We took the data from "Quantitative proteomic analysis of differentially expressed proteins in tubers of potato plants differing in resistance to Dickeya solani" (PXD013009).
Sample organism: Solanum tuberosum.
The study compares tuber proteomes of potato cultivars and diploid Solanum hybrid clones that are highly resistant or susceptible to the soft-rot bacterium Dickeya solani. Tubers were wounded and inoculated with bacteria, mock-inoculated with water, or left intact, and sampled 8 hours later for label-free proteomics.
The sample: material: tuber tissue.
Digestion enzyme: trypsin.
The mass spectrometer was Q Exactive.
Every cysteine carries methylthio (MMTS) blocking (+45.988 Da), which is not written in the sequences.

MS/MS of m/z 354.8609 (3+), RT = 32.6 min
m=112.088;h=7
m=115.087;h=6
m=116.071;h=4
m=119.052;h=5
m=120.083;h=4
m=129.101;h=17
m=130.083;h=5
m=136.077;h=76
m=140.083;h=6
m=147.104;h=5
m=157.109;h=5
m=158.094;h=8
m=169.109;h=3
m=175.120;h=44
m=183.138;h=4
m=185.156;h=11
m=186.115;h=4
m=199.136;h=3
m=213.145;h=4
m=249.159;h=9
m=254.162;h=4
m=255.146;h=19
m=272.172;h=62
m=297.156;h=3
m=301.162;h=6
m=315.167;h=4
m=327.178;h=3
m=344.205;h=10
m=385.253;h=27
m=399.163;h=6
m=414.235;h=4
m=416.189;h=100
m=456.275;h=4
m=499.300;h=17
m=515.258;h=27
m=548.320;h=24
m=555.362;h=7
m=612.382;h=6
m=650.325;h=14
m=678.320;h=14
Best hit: RSGDVYIPR (high)
Modified residues: none; Elemental formula: C46H75N15O14; Calculated monoisotopic mass: 1061.5618 Da; Precursor error: -0.9 ppm; Precursor neutral mass: 1061.561 Da; Stretches of unproven order: R1-G3
Fragment annotation: b4 416.189 | immonium Y 136.077 | y2 272.172 | y1 175.120 | y3 385.253 | b5 515.258 | y4 548.320 | y2-NH3 255.146 | b6 678.320 | a6 650.325 | y1-NH3 158.094 | immonium R-NH3 112.088 | b4-NH3 399.163 | b3 301.162 | y1-H2O 157.109 | y2-H2O 254.162